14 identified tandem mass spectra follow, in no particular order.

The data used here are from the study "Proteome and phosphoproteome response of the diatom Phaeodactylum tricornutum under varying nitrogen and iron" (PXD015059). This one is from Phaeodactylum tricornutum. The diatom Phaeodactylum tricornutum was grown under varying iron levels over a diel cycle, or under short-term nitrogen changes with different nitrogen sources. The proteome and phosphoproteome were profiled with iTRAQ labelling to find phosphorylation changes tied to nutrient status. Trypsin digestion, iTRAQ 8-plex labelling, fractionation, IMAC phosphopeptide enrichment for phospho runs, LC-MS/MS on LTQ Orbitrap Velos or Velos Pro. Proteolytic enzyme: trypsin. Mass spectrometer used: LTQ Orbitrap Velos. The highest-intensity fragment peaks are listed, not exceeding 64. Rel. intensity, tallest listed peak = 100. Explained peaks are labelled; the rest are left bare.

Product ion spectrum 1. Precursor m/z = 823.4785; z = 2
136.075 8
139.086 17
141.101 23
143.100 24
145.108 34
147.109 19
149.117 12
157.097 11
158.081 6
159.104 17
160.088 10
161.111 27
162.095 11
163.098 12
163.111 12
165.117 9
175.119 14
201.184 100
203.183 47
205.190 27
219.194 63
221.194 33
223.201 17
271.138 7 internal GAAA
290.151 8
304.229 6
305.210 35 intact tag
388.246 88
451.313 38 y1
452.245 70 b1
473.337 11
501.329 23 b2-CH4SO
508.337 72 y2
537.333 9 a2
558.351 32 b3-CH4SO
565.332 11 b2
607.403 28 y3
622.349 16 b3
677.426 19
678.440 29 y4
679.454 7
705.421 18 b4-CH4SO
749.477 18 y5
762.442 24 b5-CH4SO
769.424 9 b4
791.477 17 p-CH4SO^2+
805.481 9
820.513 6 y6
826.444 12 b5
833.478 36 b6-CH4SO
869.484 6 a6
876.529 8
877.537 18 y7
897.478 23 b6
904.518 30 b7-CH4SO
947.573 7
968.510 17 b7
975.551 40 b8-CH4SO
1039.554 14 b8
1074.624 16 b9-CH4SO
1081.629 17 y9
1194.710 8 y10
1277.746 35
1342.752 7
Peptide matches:
1) (+304.21)-M(+15.99)LGFGAAAVGK(+304.21) (99%)
Precursor mass error: -3.5 ppm
Organism: Phaeodactylum tricornutum

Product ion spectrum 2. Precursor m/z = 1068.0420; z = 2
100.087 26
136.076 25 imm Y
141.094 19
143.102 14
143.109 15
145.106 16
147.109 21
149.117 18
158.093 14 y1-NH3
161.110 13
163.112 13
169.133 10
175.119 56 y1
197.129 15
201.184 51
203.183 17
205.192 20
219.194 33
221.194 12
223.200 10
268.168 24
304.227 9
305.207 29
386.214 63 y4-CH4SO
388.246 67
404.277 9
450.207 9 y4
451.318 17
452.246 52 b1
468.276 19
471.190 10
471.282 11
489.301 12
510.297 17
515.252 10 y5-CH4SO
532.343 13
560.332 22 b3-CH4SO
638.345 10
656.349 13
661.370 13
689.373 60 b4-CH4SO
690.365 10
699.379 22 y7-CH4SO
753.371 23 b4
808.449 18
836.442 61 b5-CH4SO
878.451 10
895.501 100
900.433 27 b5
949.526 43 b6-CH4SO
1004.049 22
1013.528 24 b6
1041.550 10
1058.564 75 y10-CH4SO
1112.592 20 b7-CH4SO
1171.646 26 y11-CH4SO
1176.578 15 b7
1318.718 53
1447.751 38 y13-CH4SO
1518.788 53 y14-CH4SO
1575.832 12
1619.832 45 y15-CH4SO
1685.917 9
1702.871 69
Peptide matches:
1) (+304.21)-M(+15.99)TAEFIYPVAIEAGM(+15.99)R (90%)
Precursor mass error: -2.4 ppm
Organism: Phaeodactylum tricornutum

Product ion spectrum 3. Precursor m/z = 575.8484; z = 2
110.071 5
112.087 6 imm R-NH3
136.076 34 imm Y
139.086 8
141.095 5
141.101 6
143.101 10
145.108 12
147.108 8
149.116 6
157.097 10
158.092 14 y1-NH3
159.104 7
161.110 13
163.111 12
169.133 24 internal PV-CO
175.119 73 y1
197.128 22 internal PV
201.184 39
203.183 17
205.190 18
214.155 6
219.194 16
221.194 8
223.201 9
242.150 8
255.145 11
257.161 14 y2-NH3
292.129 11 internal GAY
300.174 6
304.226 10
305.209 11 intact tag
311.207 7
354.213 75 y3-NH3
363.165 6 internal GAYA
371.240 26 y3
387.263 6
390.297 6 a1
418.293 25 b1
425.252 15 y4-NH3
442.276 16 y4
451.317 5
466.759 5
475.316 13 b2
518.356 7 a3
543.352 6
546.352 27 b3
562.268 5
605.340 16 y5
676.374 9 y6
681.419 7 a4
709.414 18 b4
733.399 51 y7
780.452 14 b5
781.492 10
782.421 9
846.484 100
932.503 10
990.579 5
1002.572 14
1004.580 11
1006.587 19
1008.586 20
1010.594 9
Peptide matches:
1) (+304.21)-LGAYAPVR (99%)
Precursor mass error: +0.8 ppm
Organism: Phaeodactylum tricornutum

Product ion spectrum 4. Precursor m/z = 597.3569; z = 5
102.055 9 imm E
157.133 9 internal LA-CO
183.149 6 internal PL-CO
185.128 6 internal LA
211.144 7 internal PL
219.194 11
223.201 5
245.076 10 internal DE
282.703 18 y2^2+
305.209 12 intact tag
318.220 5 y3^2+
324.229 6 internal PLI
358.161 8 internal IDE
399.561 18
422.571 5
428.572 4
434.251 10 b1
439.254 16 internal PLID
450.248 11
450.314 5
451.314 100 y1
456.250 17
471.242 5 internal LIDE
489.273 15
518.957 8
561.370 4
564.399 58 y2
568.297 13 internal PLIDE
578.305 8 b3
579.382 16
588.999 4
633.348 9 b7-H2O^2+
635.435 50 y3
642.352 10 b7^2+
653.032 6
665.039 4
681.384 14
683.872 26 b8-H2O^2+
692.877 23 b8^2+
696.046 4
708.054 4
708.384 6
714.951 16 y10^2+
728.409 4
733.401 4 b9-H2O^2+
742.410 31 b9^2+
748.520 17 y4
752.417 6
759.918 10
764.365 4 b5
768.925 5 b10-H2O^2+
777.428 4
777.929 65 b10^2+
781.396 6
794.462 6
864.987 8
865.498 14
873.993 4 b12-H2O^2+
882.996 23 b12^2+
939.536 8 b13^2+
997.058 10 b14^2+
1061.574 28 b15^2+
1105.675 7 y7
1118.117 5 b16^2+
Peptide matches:
1) (+304.21)-ESGADK(+304.21)STVAPLIDELLALK(+304.21) (99%)
Precursor mass error: +2.2 ppm
Organism: Phaeodactylum tricornutum

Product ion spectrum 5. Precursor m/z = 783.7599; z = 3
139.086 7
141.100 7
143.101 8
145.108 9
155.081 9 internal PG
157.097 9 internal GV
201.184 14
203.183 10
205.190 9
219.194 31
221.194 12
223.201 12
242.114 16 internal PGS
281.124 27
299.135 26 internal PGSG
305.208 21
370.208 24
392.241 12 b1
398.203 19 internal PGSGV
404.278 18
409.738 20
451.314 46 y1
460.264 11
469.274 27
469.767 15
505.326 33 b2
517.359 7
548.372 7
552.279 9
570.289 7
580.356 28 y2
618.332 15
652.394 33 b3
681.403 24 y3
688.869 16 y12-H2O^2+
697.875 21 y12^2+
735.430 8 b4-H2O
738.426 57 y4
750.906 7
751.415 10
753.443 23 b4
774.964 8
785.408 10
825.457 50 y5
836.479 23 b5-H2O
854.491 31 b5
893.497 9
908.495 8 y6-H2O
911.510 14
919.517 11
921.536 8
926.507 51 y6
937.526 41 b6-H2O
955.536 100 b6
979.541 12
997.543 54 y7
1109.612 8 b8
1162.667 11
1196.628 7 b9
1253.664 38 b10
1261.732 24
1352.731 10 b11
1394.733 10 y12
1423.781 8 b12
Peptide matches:
1) (+304.21)-SIFTTTPGSGVATSGTEK(+304.21) (99%)
Precursor mass error: -4.5 ppm
Organism: Phaeodactylum tricornutum

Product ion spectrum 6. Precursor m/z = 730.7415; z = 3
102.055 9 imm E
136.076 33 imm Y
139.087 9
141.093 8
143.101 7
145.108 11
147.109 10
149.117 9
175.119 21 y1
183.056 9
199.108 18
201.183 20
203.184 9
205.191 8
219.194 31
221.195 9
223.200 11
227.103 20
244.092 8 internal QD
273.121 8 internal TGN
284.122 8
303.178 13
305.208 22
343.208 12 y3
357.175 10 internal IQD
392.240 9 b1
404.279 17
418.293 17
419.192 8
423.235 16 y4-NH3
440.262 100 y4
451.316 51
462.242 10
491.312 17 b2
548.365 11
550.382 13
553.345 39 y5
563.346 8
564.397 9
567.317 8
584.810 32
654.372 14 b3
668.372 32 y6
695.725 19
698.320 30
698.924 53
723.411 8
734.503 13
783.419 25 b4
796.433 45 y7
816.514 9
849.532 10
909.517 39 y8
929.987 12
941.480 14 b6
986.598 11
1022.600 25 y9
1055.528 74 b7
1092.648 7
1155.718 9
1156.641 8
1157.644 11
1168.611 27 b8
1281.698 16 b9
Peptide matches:
1) (+304.21)-SVYETGNILIQDIPPAR (99%)
Precursor mass error: +1.3 ppm
Organism: Phaeodactylum tricornutum

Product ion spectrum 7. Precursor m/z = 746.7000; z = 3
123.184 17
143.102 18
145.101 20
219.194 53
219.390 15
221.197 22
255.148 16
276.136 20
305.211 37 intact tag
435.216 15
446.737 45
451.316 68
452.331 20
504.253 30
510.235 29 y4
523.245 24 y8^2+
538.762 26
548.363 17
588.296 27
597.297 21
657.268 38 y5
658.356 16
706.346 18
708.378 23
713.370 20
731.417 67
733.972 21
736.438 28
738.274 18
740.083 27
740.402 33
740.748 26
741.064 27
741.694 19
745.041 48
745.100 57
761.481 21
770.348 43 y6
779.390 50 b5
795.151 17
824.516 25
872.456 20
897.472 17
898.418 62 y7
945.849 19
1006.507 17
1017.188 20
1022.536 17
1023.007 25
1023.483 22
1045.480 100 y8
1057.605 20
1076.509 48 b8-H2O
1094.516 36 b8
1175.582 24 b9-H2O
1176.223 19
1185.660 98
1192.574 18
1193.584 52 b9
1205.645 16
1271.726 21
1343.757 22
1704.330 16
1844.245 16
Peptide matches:
1) (+304.21)-SDSANLDSVFQLM(+15.99)TM(+15.99)SR (90%)
Precursor mass error: +7.6 ppm
Organism: Phaeodactylum tricornutum

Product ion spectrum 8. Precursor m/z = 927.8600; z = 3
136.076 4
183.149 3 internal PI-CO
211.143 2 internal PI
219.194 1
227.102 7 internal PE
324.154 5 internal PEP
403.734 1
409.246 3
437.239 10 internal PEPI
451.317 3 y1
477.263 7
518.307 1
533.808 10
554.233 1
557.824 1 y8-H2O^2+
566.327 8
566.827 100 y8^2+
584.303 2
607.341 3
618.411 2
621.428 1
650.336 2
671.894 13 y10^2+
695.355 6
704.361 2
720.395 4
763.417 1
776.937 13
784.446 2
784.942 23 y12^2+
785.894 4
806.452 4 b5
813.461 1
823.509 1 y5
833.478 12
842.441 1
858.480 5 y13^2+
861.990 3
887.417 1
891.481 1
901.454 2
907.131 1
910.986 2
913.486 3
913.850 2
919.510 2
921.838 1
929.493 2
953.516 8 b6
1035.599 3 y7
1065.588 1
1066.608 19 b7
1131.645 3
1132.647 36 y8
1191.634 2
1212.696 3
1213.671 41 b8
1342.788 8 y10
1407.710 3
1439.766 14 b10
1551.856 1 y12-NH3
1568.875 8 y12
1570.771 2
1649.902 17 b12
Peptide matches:
1) (+304.21)-ATTVEFLFPEPIPPDASTLK(+304.21) (90%)
Precursor mass error: +4.3 ppm
Organism: Phaeodactylum tricornutum

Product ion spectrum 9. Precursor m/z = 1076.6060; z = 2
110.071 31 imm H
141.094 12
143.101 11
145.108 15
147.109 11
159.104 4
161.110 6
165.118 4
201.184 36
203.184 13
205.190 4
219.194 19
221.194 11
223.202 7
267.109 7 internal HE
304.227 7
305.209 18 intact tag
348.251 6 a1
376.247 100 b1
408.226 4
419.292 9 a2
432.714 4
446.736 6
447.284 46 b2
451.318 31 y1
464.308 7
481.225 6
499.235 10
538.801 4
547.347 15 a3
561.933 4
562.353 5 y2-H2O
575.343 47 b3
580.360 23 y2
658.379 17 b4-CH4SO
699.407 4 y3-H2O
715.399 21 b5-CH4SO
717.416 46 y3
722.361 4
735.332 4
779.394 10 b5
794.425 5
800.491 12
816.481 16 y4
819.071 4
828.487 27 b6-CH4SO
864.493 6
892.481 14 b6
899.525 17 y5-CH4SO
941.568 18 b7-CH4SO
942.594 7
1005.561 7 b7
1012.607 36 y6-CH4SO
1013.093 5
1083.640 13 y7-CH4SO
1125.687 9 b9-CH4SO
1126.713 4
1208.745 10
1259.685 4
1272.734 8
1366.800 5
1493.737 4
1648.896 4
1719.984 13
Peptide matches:
1) (+304.21)-AAQM(+15.99)GILALM(+15.99)VHEK(+304.21) (99%)
Precursor mass error: -1.4 ppm

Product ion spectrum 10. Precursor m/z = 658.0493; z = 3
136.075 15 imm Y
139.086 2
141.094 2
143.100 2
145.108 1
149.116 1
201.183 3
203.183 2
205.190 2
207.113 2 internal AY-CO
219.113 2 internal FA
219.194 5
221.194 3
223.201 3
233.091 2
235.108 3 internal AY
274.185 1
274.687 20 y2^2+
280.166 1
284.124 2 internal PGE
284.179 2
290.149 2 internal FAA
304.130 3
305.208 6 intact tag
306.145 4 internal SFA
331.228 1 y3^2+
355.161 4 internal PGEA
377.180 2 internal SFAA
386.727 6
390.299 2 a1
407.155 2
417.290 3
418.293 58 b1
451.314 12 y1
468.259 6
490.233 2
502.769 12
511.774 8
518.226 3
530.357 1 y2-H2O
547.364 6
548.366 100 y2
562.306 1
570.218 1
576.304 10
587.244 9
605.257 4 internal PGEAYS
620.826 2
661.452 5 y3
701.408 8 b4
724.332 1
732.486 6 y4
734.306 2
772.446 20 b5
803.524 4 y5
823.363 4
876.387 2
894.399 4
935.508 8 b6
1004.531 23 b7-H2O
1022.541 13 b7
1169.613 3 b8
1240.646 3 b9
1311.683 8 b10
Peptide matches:
1) (+304.21)-IPGEAYSFAAIPK(+304.21) (99%)
Precursor mass error: -1.5 ppm
Organism: Phaeodactylum tricornutum

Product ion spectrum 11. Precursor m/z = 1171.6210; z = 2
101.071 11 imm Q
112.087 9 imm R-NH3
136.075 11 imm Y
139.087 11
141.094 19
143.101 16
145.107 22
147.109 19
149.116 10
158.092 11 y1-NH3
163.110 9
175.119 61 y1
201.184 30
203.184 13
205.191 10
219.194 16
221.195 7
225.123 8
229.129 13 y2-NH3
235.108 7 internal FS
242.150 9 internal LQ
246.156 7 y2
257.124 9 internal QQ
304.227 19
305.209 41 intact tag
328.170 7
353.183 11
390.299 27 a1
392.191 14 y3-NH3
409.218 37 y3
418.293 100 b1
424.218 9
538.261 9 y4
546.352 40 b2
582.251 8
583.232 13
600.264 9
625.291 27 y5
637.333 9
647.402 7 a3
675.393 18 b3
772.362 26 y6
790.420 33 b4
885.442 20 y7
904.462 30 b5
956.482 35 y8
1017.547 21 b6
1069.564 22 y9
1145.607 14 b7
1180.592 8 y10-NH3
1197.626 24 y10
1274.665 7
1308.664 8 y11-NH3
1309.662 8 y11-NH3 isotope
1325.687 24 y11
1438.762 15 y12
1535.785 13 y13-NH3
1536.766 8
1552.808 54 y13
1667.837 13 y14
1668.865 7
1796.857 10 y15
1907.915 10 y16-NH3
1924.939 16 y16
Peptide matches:
1) (+304.21)-IQEDNLQQLALFSEYAR (99%)
Precursor mass error: +2.3 ppm
Organism: Phaeodactylum tricornutum

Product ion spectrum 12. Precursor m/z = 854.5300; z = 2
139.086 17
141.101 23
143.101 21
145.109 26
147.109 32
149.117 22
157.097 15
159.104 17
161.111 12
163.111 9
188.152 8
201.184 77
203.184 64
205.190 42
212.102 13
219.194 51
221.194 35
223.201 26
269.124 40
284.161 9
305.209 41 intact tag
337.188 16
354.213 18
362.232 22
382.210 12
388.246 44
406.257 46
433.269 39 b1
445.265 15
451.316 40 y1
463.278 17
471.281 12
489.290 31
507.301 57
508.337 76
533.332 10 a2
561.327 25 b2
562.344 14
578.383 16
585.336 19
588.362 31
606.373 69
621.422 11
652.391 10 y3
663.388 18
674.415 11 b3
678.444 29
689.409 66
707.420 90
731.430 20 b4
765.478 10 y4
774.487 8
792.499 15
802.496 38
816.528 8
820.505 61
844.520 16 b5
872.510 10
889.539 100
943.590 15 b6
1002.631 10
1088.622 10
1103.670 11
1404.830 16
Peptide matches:
1) (+304.21)-QQIGIVISNK(+304.21) (90%)
Precursor mass error: -2.9 ppm
Organism: Phaeodactylum tricornutum

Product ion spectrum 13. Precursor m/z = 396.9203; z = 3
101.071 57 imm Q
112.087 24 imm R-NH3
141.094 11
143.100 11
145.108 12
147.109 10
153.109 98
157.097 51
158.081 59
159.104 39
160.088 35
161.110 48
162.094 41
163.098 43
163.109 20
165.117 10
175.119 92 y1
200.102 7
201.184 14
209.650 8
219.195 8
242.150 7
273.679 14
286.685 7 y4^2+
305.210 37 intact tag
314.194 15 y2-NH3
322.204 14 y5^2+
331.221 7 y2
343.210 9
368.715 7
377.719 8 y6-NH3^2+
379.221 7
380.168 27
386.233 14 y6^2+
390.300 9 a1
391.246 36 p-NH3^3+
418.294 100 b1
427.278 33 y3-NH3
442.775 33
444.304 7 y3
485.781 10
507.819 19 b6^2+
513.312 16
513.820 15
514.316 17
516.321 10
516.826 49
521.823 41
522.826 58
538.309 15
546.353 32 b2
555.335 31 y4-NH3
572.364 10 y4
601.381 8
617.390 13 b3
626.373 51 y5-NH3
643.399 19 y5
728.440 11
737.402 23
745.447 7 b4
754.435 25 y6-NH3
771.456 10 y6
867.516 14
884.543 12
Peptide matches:
1) (+304.21)-LQAQIRR (99%)
Precursor mass error: -1.2 ppm
Organism: Phaeodactylum tricornutum

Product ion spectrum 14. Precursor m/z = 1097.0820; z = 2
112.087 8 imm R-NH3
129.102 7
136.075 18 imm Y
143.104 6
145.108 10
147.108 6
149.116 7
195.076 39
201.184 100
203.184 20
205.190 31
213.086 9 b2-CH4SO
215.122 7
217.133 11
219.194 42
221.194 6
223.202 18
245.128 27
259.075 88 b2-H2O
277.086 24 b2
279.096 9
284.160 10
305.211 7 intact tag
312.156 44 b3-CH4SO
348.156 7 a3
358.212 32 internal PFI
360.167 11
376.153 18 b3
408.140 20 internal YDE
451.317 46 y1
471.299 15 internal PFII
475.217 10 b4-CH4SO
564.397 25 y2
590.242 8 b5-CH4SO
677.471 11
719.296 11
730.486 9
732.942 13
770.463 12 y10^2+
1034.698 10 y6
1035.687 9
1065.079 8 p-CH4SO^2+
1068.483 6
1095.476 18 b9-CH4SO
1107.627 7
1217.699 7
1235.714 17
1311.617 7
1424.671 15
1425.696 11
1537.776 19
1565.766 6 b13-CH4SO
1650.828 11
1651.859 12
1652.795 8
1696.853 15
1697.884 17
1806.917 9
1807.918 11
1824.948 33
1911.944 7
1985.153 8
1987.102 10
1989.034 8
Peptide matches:
1) (+42.01)-SM(+15.99)VYDEYGRPFIILK(+304.21) (90%)
Precursor mass error: +0.0 ppm
Organism: Phaeodactylum tricornutum